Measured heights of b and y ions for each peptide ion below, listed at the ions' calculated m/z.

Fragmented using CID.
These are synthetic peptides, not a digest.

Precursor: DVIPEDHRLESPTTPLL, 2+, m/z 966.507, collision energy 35
(802.918,100) (y14²⁺);
(900.960,32) (b16²⁺);
(1263.706,19) (y11);
(1204.596,19) (b10);
(1604.828,17) (y14);
(795.892,17) (b14²⁺);
(342.239,14) (y3);
(728.419,14) (y7);
(859.460,13) (y15²⁺);
(641.387,12) (y6);
(1291.628,10) (b11);
(1590.776,9) (b14);
(632.356,7) (y11²⁺);
(908.994,6) (y16²⁺);
(1126.647,5) (y10);
(1378.733,3) (y12);
(1075.553,3) (b9);
(443.286,3) (y4);
(844.418,3) (b15²⁺);
(806.368,3) (b7);
(745.368,3) (b13²⁺);
(1489.728,2) (b13);
(689.870,2) (y12²⁺);
(857.461,2) (y8);
(425.239,2) (b4);
(1507.775,1) (y13);
(646.318,1) (b11²⁺);
(328.187,1) (b3);
(602.801,1) (b10²⁺);
(669.309,1) (b6);
(563.827,1) (y10²⁺);
(1388.680,1) (b12);
(754.391,1) (y13²⁺);
(970.546,1) (y9);
(694.844,1) (b12²⁺);
(554.282,1) (b5);
(1717.912,1) (y15);
(544.334,1) (y5);
(538.280,1) (b9²⁺);
(1687.829,1) (b15)

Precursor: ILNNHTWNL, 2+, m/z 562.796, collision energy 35
(497.249,100) (b8²⁺);
(879.447,58) (b7);
(898.417,56) (y7);
(246.145,23) (y2);
(506.254,21) (y8²⁺);
(993.490,19) (b8);
(432.224,19) (y3);
(440.227,18) (b7²⁺);
(227.175,17) (b2);
(533.272,12) (y4);
(592.320,12) (b5);
(693.368,11) (b6);
(784.374,6) (y6);
(1011.501,5) (y8);
(670.331,4) (y5);
(455.261,3) (b4);
(449.712,2) (y7²⁺);
(341.218,2) (b3);
(347.188,1) (b6²⁺)

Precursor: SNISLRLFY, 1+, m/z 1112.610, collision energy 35
(931.536,100) (b8);
(671.383,50) (b6);
(784.468,13) (b7);
(798.451,10) (y6);
(711.419,8) (y5);
(911.535,8) (y7);
(598.335,7) (y4);
(515.282,5) (b5);
(1025.578,3) (y8);
(402.198,3) (b4);
(442.234,2) (y3);
(329.150,1) (y2);
(315.166,1) (b3)

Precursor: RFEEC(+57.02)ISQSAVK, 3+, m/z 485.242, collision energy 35
(619.341,100) (y6);
(722.293,45) (b5);
(654.306,42) (b11²⁺);
(418.192,40) (b6²⁺);
(404.250,32) (y4);
(461.708,25) (b7²⁺);
(361.650,22) (b5²⁺);
(732.425,19) (y7);
(310.174,17) (y6²⁺);
(532.309,15) (y5);
(366.716,13) (y7²⁺);
(835.377,11) (b6);
(604.772,11) (b10²⁺);
(562.262,7) (b4);
(446.731,7) (y8²⁺);
(569.253,6) (b9²⁺);
(246.181,4) (y2);
(433.219,3) (b3);
(147.113,3) (y1);
(525.737,3) (b8²⁺);
(281.635,3) (b4²⁺);
(317.218,3) (y3);
(304.177,2) (b2);
(511.253,1) (y9²⁺);
(217.113,1) (b3²⁺);
(892.456,1) (y8);
(266.658,1) (y5²⁺);
(1208.536,1) (b10);
(159.113,1) (y3²⁺);
(649.308,1) (y11²⁺);
(922.409,1) (b7);
(575.774,1) (y10²⁺);
(1050.467,1) (b8);
(1021.498,1) (y9)

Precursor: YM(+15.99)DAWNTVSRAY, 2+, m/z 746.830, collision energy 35
(496.251,100) (y4);
(810.410,78) (y7);
(656.293,74) (b11²⁺);
(620.774,68) (b10²⁺);
(996.490,64) (y8);
(1182.554,58) (y10);
(497.170,44) (b4);
(997.408,43) (b8);
(696.367,40) (y6);
(595.320,39) (y5);
(683.249,33) (b5);
(426.133,25) (b3);
(1067.527,23) (y9);
(409.219,23) (y3);
(311.106,19) (b2);
(665.298,15) (y11²⁺);
(797.292,13) (b6);
(898.340,9) (b7);
(1240.542,7) (b10);
(1084.440,4) (b9);
(253.118,3) (y2);
(1311.579,2) (b11);
(1329.589,1) (y11);
(591.781,1) (y10²⁺);
(534.267,1) (y9²⁺)

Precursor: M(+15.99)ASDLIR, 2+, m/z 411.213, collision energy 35
(603.346,100) (y5);
(219.080,44) (b2);
(516.314,26) (y4);
(175.119,24) (y1);
(288.203,23) (y2);
(401.287,17) (y3);
(674.383,14) (y6);
(647.307,7) (b6);
(306.112,6) (b3);
(534.223,5) (b5);
(421.139,5) (b4);
(302.177,1) (y5²⁺)

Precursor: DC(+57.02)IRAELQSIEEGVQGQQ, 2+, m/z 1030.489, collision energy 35
(1186.589,100) (b10);
(986.472,56) (b8);
(874.390,54) (y8);
(1600.764,54) (b14);
(1315.631,53) (b11);
(1315.649,53) (y12);
(1444.674,46) (b12);
(1444.691,46) (y13);
(745.330,38) (b6);
(745.348,38) (y7);
(957.455,36) (b17²⁺);
(858.414,28) (b7);
(1074.506,27) (y10);
(1728.822,25) (b15);
(987.474,23) (y9);
(460.215,19) (y4);
(616.287,18) (b5);
(616.305,18) (y6);
(1202.565,15) (y11);
(1073.504,13) (b9);
(1501.695,7) (b13);
(893.425,7) (b16²⁺);
(545.250,5) (b4);
(1785.844,5) (b16);
(892.961,5) (y16²⁺);
(800.885,5) (b14²⁺);
(1515.729,5) (y14);
(332.156,4) (y3);
(972.976,3) (y17²⁺);
(836.418,3) (y15²⁺);
(864.915,3) (b15²⁺);
(559.283,2) (y5);
(751.351,2) (b13²⁺);
(1671.830,1) (y15);
(1913.902,1) (b17);
(722.840,1) (b12²⁺);
(658.319,1) (b11²⁺);
(389.149,1) (b3);
(593.798,1) (b10²⁺);
(1784.914,1) (y16);
(537.256,1) (b9²⁺)